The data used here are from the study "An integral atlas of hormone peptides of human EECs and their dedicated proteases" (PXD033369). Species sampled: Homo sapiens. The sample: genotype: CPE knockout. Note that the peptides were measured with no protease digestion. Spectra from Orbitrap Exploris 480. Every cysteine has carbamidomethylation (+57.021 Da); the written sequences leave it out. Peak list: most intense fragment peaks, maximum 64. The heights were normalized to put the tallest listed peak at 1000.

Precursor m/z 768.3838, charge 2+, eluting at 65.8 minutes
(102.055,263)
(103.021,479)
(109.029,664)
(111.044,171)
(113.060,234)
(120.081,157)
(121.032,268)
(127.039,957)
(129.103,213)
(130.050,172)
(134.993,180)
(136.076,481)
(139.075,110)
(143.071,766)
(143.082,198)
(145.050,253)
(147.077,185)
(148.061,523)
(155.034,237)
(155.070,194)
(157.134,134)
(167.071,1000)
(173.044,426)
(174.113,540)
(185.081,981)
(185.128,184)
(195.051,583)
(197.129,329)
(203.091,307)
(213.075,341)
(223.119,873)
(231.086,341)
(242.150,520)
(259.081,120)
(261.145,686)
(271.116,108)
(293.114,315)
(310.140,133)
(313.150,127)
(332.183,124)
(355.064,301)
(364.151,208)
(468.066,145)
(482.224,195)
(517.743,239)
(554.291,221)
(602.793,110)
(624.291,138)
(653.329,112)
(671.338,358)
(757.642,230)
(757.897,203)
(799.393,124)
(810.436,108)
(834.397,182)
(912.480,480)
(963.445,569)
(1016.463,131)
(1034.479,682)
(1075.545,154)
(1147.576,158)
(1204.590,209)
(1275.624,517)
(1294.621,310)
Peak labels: {"y1": 148.061, "y2": 261.145, "y3": 332.183, "y5": 624.291, "y13": 1294.621, "b2": 143.082, "b3": 242.150, "b7": 554.291, "b10": 799.393, "b11": 912.480, "b12": 1075.545, "b13": 1204.590, "b14": 1275.624, "y1-H2O": 130.050, "internal PSGA": 313.150, "internal YEA": 364.151, "immonium E": 102.055, "immonium Y": 136.076}
Candidate sequences:
1. AAVPSGASTGIYEALE 99%
Modified residues: none
Formula: C67H106N16O25
Calculated monoisotopic mass: 1534.7515 Da
Matched intensity: 26%
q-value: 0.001
Precursor neutral mass: 1534.753 Da
Order taken from the database: P4-A7, S8-G10